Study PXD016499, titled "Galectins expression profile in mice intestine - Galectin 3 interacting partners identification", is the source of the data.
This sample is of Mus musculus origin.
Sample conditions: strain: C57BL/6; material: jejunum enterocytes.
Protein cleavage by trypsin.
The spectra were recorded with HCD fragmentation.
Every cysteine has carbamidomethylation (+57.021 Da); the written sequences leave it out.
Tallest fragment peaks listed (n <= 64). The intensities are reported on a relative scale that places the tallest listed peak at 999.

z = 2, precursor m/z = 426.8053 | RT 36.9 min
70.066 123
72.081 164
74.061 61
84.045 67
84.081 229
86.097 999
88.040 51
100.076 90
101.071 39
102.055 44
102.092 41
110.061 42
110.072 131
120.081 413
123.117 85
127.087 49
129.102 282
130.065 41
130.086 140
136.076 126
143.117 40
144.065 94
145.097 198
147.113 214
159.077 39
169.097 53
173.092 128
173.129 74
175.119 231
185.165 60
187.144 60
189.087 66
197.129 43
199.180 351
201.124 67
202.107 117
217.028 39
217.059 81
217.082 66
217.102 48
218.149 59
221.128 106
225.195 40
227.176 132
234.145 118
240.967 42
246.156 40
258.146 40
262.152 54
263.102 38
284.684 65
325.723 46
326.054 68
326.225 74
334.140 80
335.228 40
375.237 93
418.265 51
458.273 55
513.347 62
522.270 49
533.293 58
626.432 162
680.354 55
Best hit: LLLPRIK, 0.50; something unlisted, 0.50
Precursor neutral mass: 851.596 Da
Identified fragments:
70.066 Imm-P
84.081 Imm-K-NH3
86.097 Imm-L/I
129.102 y1-H2O
130.086 y1-NH3
147.113 y1
199.180 a2
227.176 b2
513.347 y4
626.432 y5